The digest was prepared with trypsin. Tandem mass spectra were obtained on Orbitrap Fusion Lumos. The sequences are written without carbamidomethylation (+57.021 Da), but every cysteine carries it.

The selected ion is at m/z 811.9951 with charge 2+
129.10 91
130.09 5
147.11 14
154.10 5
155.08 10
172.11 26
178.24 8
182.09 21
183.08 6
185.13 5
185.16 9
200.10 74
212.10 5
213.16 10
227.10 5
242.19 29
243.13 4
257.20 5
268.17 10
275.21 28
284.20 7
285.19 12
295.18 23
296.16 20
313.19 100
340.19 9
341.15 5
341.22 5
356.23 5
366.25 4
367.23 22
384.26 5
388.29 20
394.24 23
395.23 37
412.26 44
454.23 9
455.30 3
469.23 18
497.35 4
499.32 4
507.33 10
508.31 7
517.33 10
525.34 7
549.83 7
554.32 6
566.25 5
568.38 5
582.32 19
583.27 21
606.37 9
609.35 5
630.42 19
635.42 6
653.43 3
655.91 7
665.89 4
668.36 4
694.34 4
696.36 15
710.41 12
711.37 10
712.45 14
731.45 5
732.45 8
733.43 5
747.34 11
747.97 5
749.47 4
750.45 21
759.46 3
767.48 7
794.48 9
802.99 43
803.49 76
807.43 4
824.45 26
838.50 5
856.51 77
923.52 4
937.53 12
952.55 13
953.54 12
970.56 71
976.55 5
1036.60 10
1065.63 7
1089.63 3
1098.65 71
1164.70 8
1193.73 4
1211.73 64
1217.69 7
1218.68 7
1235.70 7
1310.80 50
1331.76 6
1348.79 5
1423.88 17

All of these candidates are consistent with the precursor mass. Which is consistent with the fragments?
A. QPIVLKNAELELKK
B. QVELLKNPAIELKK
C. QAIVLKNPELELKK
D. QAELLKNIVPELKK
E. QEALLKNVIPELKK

Best fit: C
Count the b and y ions that match: 9 for A, 8 for B, 25 for C, 10 for D and 7 for E.

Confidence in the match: 99%
Peak assignments: y1-H2O 129.10, y1-NH3 130.09, y1 147.11, a2 172.11, b2-H2O 182.09, b2-NH3 183.08, int(AI) 185.13, int(IV-CO) 185.16, b2 200.10, int(NP) 212.10, int(IV) 213.16, int(PE) 227.10, int(LK) 242.19, int(EL) 243.13, y2-H2O 257.20, y2 275.21, int(AIV) 284.20, a3 285.19, b3-H2O 295.18, b3-NH3 296.16, b3 313.19, int(PEL) 340.19, int(NPE) 341.15, int(LKN) 356.23, a4 384.26, y3 388.29, b4-H2O 394.24, b4-NH3 395.23, b4 412.26, int(NPEL) 454.23, int(VLKN) 455.30, int(PELE) 469.23, a5 497.35, y4-H2O 499.32, b5-H2O 507.33, b5-NH3 508.31, y4 517.33, b5 525.34, y9^2 549.83, int(PELEL) 582.32, y10^2 606.37, b11-H2O^2 609.35, y5 630.42, b6-H2O 635.42, b6 653.43, y11^2 655.91, b12-H2O^2 665.89, int(PELELK) 710.41, y12^2 712.45, y13^2 747.97, b7-H2O 749.47, b7-NH3 750.45, y6 759.46, b7 767.48, parent-H2O^2 802.99, parent-NH3^2 803.49, y7-H2O 838.50, y7 856.51, y8-H2O 952.55, y8-NH3 953.54, y8 970.56, b9-NH3 976.55, b10-NH3 1089.63, y9 1098.65, y10-H2O 1193.73, y10 1211.73, b11-H2O 1217.69, b11-NH3 1218.68, b11 1235.70, y11 1310.80, b12-NH3 1331.76, b12 1348.79, y12 1423.88